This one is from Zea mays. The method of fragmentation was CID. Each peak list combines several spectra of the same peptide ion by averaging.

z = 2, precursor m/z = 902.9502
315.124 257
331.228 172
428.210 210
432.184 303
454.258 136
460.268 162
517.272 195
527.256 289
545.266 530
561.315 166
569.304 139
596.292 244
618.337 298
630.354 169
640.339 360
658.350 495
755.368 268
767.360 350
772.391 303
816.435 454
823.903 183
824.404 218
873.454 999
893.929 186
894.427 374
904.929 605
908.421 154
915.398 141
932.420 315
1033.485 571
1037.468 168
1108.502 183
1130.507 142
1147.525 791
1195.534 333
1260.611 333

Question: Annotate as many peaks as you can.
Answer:
y_3: 331.228
b_4: 432.184
y_4: 460.268
a_5: 517.272
b_5-H2O: 527.256
b_5: 545.266
y_5: 561.315
y_6: 618.337
a_6: 630.354
b_6-H2O: 640.339
b_6: 658.350
b_7-NH3: 755.368
y_14^2: 767.360
b_7: 772.391
y_8: 816.435
y_15^2: 823.903
y_15^2 M+1: 824.404
y_9: 873.454
prec-H2O^2: 893.929
prec-NH3^2: 894.427
b_8-NH3: 915.398
b_8: 932.420
y_10: 1033.485
y_11-NH3: 1130.507
y_11: 1147.525
y_12: 1260.611

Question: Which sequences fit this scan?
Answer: ASIC[Carbamidomethyl]LLNC[Carbamidomethyl]GPTGTEALK
ID confidence: 0.99

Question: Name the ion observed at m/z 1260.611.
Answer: The signal at m/z 1260.611 corresponds to y_12, namely the last 12 residues (LNCGPTGTEALK), charge 1+.

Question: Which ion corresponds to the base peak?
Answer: The peak at m/z 873.454 belongs to y_9, i.e. the last 9 residues (GPTGTEALK), charge 1+.